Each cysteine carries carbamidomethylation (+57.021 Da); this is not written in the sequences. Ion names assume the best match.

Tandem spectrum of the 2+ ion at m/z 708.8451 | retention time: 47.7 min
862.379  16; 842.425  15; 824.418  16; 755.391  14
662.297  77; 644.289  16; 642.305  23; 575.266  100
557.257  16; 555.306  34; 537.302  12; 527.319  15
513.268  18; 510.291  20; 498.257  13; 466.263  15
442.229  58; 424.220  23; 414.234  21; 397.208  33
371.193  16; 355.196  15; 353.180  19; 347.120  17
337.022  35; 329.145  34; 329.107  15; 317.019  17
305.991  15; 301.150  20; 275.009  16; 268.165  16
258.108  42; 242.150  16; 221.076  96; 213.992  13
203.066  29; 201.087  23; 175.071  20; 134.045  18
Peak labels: 134.045 [y1 +D]; 221.076 [y2 +S]; 575.266 [y6]; 662.297 [y7 +S]; 862.379 [y9 +AE]; 201.087 [b2 +AE]; 258.108 [b3 +G]; 329.145 [b4 +A]; 442.229 [b5 +L]; 755.391 [b8 +LAE]; 842.425 [b9 +S]; 203.066 [y2-H2O]; 347.120 [y4-H2O]; 557.257 [y6-H2O]; 644.289 [y7-H2O]; 424.220 [b5-H2O]; 537.302 [b6-H2O]; 824.418 [b9-H2O]; 301.150 [a4]; 414.234 [a5]; 175.071 [int(SS)]; 242.150 [int(GAL)]; 268.165 [int(PLG)]; 355.196 [int(SPLG)]; 371.193 [int(EGAL)]
Candidate peptides:
1. AEGALLAESPLGSSD: 0.99
Modified residues: none | Calculated monoisotopic mass: 1415.6780 Da | Error: -1.7 ppm | Share of listed intensity explained: 71% | Cleavages seen: 9 of 14 | Protein: C-type lectin domain family 14 member A (CLEC14A, Q86T13) | Organism: Homo sapiens

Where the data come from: Organism of origin: Homo sapiens. Fragmentation type: HCD.